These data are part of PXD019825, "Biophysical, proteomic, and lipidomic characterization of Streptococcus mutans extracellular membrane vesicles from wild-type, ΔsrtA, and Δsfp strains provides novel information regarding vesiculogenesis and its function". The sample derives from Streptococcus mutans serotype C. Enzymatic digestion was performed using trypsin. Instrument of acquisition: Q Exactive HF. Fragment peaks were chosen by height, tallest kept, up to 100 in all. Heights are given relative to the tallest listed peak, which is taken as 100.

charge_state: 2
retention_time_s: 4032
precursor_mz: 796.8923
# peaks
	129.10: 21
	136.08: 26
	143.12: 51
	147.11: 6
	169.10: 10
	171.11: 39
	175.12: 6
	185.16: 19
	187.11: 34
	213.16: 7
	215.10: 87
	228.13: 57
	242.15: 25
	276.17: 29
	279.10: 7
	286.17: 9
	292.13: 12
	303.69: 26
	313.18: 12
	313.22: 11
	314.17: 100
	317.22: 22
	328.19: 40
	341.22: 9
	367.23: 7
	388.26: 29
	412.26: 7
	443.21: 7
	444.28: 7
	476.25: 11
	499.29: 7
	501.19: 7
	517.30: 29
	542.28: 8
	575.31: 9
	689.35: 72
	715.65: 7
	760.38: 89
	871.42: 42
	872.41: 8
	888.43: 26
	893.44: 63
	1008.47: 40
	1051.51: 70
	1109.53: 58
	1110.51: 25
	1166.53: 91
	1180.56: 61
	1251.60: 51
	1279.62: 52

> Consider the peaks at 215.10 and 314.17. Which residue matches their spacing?
The gap equals 99.07 and corresponds to valine (V), which has a residue mass of 99.07.

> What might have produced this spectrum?
VDVLDYQAGDEAGIK - 99%

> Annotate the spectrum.
m/z 147.11: y1
m/z 317.22: y3
m/z 388.26: y4
m/z 517.30: y5
m/z 689.35: y7
m/z 760.38: y8
m/z 888.43: y9
m/z 1051.51: y10
m/z 1166.53: y11
m/z 1279.62: y12
m/z 215.10: b2
m/z 314.17: b3
m/z 542.28: b5
m/z 129.10: y1-H2O
m/z 499.29: y5-H2O
m/z 871.42: y9-NH3
m/z 187.11: a2
m/z 286.17: a3
m/z 185.16: int(VL-CO)
m/z 213.16: int(VL)
m/z 242.15: int(AGI)
m/z 279.10: int(DY)
m/z 292.13: int(YQ)
m/z 328.19: int(DVL)
m/z 443.21: int(DVLD)
m/z 136.08: Imm-Y
Apparently also in the isolation window: AVGLAATDGFNVAETR, charge 2, m/z 796.41; its peaks: b2 171.11, y1 175.12, b3 228.13, y2 276.17, b5 412.26, y4 476.25, y5 575.31, y8 893.44, y9 1008.47, y11 1180.56, y12 1251.60